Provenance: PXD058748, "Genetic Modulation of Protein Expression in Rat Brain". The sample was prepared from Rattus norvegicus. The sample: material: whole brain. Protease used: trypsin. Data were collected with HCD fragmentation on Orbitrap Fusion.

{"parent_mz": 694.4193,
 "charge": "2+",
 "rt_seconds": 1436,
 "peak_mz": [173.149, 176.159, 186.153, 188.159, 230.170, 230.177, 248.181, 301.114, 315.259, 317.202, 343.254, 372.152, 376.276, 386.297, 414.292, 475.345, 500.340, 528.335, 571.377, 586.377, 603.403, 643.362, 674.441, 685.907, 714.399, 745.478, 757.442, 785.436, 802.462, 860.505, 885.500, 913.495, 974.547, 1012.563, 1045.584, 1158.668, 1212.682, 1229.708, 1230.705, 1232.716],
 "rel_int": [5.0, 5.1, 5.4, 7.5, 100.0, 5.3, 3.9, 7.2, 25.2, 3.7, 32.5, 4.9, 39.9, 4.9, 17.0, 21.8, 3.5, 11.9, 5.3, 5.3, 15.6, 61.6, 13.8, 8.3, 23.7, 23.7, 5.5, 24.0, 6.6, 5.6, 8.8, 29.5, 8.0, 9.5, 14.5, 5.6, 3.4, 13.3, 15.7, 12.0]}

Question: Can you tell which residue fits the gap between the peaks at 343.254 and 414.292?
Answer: For a gap of 71.038, the match is alanine (A), with residue mass 71.037.

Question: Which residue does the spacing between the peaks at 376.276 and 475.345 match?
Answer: The difference is 99.069, which corresponds to valine (V), residue mass 99.068.

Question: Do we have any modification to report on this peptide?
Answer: Yes, report a TMT 6/10/11-plex tag on the N-terminus and a TMT 6/10/11-plex tag on K9.

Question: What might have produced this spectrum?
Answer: (tmt)-LANDAAQVK(tmt) - 99%

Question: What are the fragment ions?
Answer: 230.17 (whole tag) | 301.11 (int(AND)) | 315.26 (a1) | 343.25 (b1) | 372.15 (int(ANDA)) | 376.28 (y1) | 386.30 (a2) | 414.29 (b2) | 475.35 (y2) | 500.34 (a3) | 528.34 (b3) | 586.38 (y3-NH3) | 603.40 (y3) | 643.36 (b4) | 674.44 (y4) | 685.91 (precursor-NH3²⁺) | 714.40 (b5) | 745.48 (y5) | 757.44 (a6) | 785.44 (b6) | 860.51 (y6) | 885.50 (a7) | 913.50 (b7) | 974.55 (y7) | 1012.56 (b8) | 1045.58 (y8)

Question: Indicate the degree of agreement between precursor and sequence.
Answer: With a calculated m/z of 694.4191, the error comes to +0.3 ppm.

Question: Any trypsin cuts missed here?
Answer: Missed cleavages: none.